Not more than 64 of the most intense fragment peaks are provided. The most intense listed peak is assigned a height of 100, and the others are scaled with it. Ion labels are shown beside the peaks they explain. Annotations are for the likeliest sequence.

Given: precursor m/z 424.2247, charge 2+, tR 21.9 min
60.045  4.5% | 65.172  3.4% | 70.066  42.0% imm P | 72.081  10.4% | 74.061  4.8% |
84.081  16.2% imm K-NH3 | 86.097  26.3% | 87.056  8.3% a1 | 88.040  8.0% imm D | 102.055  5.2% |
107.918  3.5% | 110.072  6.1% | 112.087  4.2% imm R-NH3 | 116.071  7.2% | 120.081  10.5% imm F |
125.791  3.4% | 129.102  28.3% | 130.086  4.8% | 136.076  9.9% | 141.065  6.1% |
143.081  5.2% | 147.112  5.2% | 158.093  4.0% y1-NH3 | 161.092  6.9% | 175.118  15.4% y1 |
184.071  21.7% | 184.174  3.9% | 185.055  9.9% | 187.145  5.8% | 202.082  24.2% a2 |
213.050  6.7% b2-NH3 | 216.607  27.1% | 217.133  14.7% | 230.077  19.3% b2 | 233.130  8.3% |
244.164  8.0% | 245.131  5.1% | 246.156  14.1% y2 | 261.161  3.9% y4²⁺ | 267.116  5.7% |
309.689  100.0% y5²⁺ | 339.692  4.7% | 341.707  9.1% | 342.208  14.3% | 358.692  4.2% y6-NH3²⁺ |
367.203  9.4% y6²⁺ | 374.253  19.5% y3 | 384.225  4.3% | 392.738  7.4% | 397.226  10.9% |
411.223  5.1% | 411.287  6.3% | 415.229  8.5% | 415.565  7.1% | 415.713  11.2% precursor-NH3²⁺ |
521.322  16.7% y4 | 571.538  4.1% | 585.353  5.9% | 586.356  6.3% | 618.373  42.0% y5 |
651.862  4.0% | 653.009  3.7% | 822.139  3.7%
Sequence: NDPFKAR (prob. 99%)
Mods: none
Calculated mass: 846.4348 Da
Mass error: +0.1 ppm
Backbone bonds with an ion: 6 of 6
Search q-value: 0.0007
Protein: Zyxin (Zyx, Q62523)
Protein's organism: Mus musculus
Precursor neutral mass: 846.435 Da
Order not shown by the fragments: none

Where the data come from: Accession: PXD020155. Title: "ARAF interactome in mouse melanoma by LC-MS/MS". The sample was taken from Mus musculus. Experimental condition: strain: NRAS-mutated mouse melanoma cells; material: cultured melanoma cells; medium: HAM F-12 with 10% fetal bovine serum; extract: anti-ARAF immunoprecipitation, on-bead tryptic digest. Cleavage enzyme: trypsin. The fragmentation method was HCD, and the measurements were made on Q Exactive HF-X.